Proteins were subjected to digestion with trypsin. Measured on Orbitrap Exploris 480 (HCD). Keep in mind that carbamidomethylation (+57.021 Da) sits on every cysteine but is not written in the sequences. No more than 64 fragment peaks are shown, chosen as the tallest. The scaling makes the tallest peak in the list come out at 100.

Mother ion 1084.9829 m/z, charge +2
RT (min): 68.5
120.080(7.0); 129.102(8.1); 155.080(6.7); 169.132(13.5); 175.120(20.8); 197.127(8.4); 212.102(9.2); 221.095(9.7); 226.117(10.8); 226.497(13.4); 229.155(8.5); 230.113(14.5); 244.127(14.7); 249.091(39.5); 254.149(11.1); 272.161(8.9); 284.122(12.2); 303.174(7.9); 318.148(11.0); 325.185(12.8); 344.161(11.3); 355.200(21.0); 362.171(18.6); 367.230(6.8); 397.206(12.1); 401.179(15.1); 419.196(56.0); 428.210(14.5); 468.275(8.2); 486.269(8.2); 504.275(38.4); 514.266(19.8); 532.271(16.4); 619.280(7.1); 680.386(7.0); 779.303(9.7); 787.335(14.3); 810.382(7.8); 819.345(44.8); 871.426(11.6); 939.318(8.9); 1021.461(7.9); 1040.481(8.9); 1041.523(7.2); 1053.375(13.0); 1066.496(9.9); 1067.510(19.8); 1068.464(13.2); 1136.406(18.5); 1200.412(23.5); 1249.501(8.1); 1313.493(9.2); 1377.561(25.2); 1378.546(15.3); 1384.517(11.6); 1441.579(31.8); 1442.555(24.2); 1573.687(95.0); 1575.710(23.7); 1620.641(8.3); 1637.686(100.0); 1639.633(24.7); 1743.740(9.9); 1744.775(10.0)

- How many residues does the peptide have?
  20 residues in total.

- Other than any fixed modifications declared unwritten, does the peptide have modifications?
  Yes, it bears oxidation on M1 and oxidation on M11.

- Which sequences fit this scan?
  - M[Oxidation]TLGLPVGAIM[Oxidation]NCCDNSGAR (confident)

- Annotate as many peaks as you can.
  * 1637.686 = y15
* 419.196 = b4
* 819.345 = y15++
* 249.091 = b2
* 1441.579 = y13
* 1377.561 = y13-CH4SO
* 1200.412 = y10
* 175.120 = y1
* 514.266 = b5-H2O
* 362.171 = b3
* 532.271 = b5
* 401.179 = b4-H2O
* 169.132 = int. PV-CO
* 1053.375 = y9
* 325.185 = int. PVGA
* 1384.517 = y12
* 344.161 = b3-H2O
* 254.149 = int. PVG
* 779.303 = y7
* 221.095 = a2
* 1313.493 = y11
* 272.161 = int. TLG
* 939.318 = y8
* 197.127 = int. PV
* 1620.641 = y15-NH3
* 468.275 = b5-CH4SO
* 1249.501 = y11-CH4SO
* 303.174 = y3
* 619.280 = y6
* 367.230 = int. GLPV

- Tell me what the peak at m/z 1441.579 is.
  m/z 1441.579 is due to y13, that is, the last 13 residues (GAIMNCCDNSGAR), charge 1+.